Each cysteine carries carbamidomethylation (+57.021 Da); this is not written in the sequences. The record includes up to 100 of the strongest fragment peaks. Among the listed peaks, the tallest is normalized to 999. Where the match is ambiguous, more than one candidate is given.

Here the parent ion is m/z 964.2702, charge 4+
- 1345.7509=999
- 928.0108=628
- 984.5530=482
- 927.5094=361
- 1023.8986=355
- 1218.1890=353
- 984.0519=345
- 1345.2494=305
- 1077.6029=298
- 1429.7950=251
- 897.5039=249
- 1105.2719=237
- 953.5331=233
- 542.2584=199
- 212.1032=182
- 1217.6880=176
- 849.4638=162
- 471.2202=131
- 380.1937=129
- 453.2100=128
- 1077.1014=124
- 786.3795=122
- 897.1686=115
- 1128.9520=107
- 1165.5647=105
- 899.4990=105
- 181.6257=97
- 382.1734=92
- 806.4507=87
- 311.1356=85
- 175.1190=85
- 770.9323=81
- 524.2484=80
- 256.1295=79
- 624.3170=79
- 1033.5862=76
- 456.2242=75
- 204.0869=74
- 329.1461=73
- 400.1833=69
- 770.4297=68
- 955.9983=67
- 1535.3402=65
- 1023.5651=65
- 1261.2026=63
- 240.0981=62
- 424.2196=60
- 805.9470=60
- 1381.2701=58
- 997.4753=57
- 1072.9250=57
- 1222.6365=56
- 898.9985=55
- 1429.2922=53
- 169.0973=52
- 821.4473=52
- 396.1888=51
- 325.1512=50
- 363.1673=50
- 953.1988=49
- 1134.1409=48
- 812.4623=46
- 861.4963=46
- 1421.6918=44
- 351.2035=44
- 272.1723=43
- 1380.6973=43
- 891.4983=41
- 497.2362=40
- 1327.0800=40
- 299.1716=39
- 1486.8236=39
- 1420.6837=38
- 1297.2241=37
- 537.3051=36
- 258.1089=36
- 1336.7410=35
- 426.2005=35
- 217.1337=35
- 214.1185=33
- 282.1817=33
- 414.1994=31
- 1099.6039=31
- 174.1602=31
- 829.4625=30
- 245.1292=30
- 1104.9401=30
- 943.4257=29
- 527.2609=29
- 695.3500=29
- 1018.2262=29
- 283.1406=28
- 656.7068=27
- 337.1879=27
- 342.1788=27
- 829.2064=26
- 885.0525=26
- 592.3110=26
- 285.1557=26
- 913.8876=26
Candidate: EQAAAAPFPNPAPASPAISVIGVSAGGHTLGRPPPAQVPR, confident
Modifications: none; Elemental formula: C172H273N51O50; Theoretical neutral mass: 3853.0387 Da; Mass error: +3.4 ppm; Intensity explained: 63%; Bond coverage: 21 of 39; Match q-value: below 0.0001; Measured neutral mass: 3853.052 Da; Order not fixed by the main ion series: E1-Q2, P7-F8, P9-N10, P11-A12, P13-A14, P16-I18, G26-R32, P33-V38
Labelled peaks: 175.1190 y1, 214.1185 int. AAA, 240.0981 b2-H2O, 256.1295 int. PAS, 258.1089 b2, 272.1723 y2, 282.1817 int. PAI, 283.1406 int. NPA, 285.1557 int. AAAA, 299.1716 int. AQV, 311.1356 b3-H2O, 329.1461 b3, 337.1879 int. PAPA, 342.1788 int. PFP, 380.1937 int. PNPA, 382.1734 b4-H2O, 400.1833 b4, 424.2196 int. PAPAS, 453.2100 b5-H2O, 456.2242 int. PFPN, 471.2202 b5, 524.2484 b6-H2O, 537.3051 int. PASPAI, 542.2584 b6, 624.3170 int. PFPNPA, 770.4297 y15(2+), 770.9323 y15(2+) iso1, 786.3795 b8, 805.9470 y16(2+), 806.4507 y16(2+) iso1, 849.4638 y17(2+), 861.4963 y8, 897.1686 y28(3+), 897.5039 y28(3+) iso1, 898.9985 y18(2+), 899.4990 y18(2+) iso1, 927.5094 y19(2+), 928.0108 y19(2+) iso1, 953.1988 y30(3+), 984.0519 y20(2+), 984.5530 y20(2+) iso1, 997.4753 b10, 1023.5651 y32(3+), 1033.5862 y21(2+), 1077.1014 y22(2+), 1077.6029 y22(2+) iso1, 1104.9401 y34(3+), 1165.5647 b12, 1217.6880 y25(2+), 1218.1890 y25(2+) iso1, 1261.2026 y26(2+), 1336.7410 y28-NH3(2+), 1345.2494 y28(2+), 1420.6837 b15, 1421.6918 b15 iso1, 1429.2922 y30(2+)

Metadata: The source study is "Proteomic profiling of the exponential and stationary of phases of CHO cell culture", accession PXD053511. Taxon: Cricetulus griseus. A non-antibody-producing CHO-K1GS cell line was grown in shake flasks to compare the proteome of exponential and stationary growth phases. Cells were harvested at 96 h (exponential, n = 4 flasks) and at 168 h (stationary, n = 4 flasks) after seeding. Experimental condition: strain: CHO-K1GS (non-antibody producing); material: cell pellet; medium: CD FortiCHO with 4 mM L-glutamine; treatment: cycloheximide before harvest; dose: 100 µg/ml for 5 min; time: 96 h (exponential phase). For digestion, trypsin was used. Fragment spectra were generated by HCD and measured on Orbitrap Eclipse.